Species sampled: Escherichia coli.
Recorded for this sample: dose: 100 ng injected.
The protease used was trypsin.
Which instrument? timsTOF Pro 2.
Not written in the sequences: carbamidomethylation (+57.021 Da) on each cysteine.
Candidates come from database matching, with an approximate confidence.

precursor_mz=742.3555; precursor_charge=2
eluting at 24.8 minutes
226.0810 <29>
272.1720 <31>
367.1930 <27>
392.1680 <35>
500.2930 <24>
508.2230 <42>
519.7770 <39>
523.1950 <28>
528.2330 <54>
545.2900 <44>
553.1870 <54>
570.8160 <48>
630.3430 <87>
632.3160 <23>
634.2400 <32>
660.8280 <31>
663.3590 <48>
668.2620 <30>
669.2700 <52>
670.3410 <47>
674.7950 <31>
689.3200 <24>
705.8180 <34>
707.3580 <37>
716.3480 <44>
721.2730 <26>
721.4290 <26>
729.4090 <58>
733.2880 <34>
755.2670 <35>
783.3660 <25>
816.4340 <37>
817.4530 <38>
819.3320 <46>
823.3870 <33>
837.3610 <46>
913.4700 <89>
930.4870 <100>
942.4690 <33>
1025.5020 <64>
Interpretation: EFNYNSVMQVPR - 90%
Modifications: none; Chemical formula: C65H98N18O20S; Monoisotopic mass: 1482.6925 Da; Error: +2.6 ppm; Bond coverage: 5 of 11; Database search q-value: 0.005; Species: Escherichia coli; Residues the ladder does not order: E1-Y4, M8-V10, P11-R12
Identified fragments: 930.4870 [y_8]; 913.4700 [y_8-NH3]; 630.3430 [y_5]; 729.4090 [y_6]; 816.4340 [y_7]; 272.1720 [y_2]; 668.2620 [b_5]